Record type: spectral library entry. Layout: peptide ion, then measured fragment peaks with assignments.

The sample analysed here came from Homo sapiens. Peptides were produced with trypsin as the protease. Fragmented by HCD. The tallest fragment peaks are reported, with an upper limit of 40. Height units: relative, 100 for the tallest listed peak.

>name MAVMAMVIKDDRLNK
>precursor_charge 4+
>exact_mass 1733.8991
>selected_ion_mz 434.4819
104.0530|100% imm M
129.1020|64% y1-H2O
130.0682|14%
130.0857|8% y1-NH3
143.1175|31% int AV-CO
147.1125|10% y1
155.1174|16%
171.1125|11% int AV
175.0894|32% a2
185.1643|14%
203.0844|31% b2
203.1205|21% int VM-CO
207.1118|6%
231.1158|13% int VM
302.1530|13% b3
323.1866|21% y5²⁺
334.1237|9% int MAM
343.1778|7%
380.7025|6% y6²⁺
431.1784|13%
436.2334|11% y7-NH3²⁺
444.7482|26% y7²⁺
501.2899|28% y8²⁺
502.2145|42%
517.2744|6%
530.3401|6% y4
550.8239|18% y9²⁺
616.3439|13% y10²⁺
632.2971|6%
633.2523|25%
635.2539|12%
645.3663|12% y5
651.8621|24% y11²⁺
717.3798|21% y12²⁺
732.3216|10%
742.3849|7% y6-H2O
743.3705|9% y6-NH3
760.3915|39% y6
888.4844|27% y7
1001.5713|15% y8
ID confidence: confident

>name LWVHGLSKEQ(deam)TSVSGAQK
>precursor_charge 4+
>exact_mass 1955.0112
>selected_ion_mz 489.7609
101.0714|41% imm Q
102.0553|24% imm E
110.0715|58% imm H
120.0809|25%
129.0658|16%
129.1023|100% y1-H2O
130.0864|33% y1-NH3
136.0756|86%
141.1021|53%
145.0604|16%
147.1127|50% y1
159.0912|21% imm W
159.1124|17%
175.1187|16%
185.1647|15%
187.1077|19%
199.1803|16%
216.0978|20% int SGA
222.6443|16%
235.1437|34%
237.1349|23%
240.1334|16%
248.1600|27%
251.1026|25%
257.1604|20% y2-H2O
258.1399|28% y2-NH3
263.1384|15%
272.1759|28% a2
275.1707|17% y2
300.1706|39% b2
346.2071|15% y3
403.2325|48% y4
444.2829|22%
519.9346|32% y15³⁺
589.3309|23% y6
654.3185|14%
676.3597|21% y7
710.8705|21% y14²⁺
767.4082|15%
777.4062|16% y8
ID confidence: confident

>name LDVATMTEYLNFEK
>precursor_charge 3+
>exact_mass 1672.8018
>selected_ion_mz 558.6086
102.0552|31% imm E
104.0533|23% imm M
119.0498|8%
120.0815|39% imm F
129.1019|20% y1-H2O
130.0865|19% y1-NH3
133.0862|11%
136.0758|100% imm Y
143.1173|8%
147.1125|36% y1
173.0923|18% int AT
187.1081|10% int DV-CO
197.1284|8%
201.1231|30% a2
215.1033|9% int DV
215.1393|9%
229.1180|37% b2
231.0981|20% int TE
249.1608|8%
258.1436|19% y2-H2O
276.1548|20% y2
421.8573|9%
423.2258|20% y3
478.8616|9%
480.8706|67%
482.2637|21% b5-H2O
498.8793|21%
500.2718|11% b5
522.8964|23%
524.8772|10%
537.2706|47% y4
538.2656|22% int YLNF
539.8853|9%
540.9084|46%
629.2990|9% y10-H2O²⁺
650.3508|42% y5
787.4537|10%
813.4155|62% y6
942.4539|22% y7
1043.4958|8% y8
ID confidence: confident

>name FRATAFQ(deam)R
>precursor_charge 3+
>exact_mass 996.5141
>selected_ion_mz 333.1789
120.0815|96% imm F
129.1029|18%
134.9937|24%
175.1194|44% y1
213.9932|44%
215.1286|31%
224.6379|11%
226.1188|11% y3²⁺
229.6299|6% b4-H2O²⁺
230.0120|100%
231.0197|43%
232.0042|22%
238.1418|9%
241.9999|26%
245.0710|25%
247.0141|10%
250.9727|6%
251.1502|10%
255.0201|96%
255.9914|77%
263.0808|6%
269.1253|6%
271.0147|32%
275.0101|43%
286.1514|12% y2-H2O
287.1524|23% b2-NH3
289.0260|32%
299.9938|16%
301.1987|10%
304.1611|56% y2
315.1120|10%
317.0208|10%
448.2681|15% a4
451.2298|73% y3
458.2523|23% b4-H2O
476.2617|34% b4
503.2741|9%
519.3069|23% a5
522.2697|22% y4
547.2986|34% b5
ID confidence: confident

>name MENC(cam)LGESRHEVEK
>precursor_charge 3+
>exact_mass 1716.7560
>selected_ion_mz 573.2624
104.0535|59% imm M
120.0810|6%
129.1030|13% y1-H2O
130.0865|8% y1-NH3
132.0771|6%
147.1132|14% y1
159.0766|5%
170.0641|7%
188.0746|26%
233.0961|54% a2
240.1344|7%
258.1448|10% y2-H2O
261.0911|33% b2
275.0813|10% int NC(cam)
276.1568|11% y2
375.2256|11% y3
442.7350|16% y7²⁺
535.7679|28% y9²⁺
542.2346|6%
557.5902|5%
567.9164|6%
592.3105|26% y10²⁺
656.2961|11%
672.3259|24% y11²⁺
684.3229|6%
711.8148|5%
720.3398|6% y12-H2O²⁺
720.8290|26% y12-NH3²⁺
721.8235|5%
729.3454|100% y12²⁺
776.3495|6%
784.8623|22% y13-H2O²⁺
785.3593|25% y13-NH3²⁺
786.3361|6% b13²⁺
793.8672|73% y13²⁺
799.3535|11%
870.3926|6%
884.4518|6%
1070.5270|8% y9
1183.5757|6%
ID confidence: confident